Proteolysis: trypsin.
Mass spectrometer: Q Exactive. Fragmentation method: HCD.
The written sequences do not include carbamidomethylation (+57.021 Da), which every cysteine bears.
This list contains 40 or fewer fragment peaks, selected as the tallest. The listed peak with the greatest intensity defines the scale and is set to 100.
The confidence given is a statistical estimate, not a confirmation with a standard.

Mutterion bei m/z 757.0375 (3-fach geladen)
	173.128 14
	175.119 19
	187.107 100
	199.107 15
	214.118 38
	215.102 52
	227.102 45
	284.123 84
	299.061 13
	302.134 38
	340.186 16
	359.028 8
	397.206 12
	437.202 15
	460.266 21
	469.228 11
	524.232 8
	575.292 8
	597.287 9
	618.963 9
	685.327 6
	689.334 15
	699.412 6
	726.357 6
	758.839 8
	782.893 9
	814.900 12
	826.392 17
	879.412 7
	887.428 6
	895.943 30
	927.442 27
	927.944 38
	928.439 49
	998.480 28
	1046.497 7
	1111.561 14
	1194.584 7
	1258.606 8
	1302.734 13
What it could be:
  DVSLPEIEQM[Oxidation]LATHNDWVR [firm]
PTMs: oxidation on M10 | Monoisotopic mass: 2268.0845 Da | Precursor mass error: +2.7 ppm | Explained intensity: 81% | Observed mass: 2268.091 Da | Residues the ladder does not order: D1-V2, I7-Q9, W17-V18
Fragment matches: y1 (175.119), y3 (460.266), y4 (575.292), y5 (689.334), y6 (826.392), y7 (927.442), y8 (998.480), y9 (1111.561), y10 (1258.606), y13^2+ (814.900), y14^2+ (879.412), y15^2+ (927.944), b2 (215.102), b3 (302.134), y13-CH4SO^2+ (782.893), y15-CH4SO^2+ (895.943), b3-H2O (284.123), b4-H2O (397.206), a2 (187.107), int(PE-CO) (199.107), int(PE) (227.102), int(LPE) (340.186), int(PEIE) (469.228), int(PEIEQ) (597.287), y15^2+ isotope (928.439)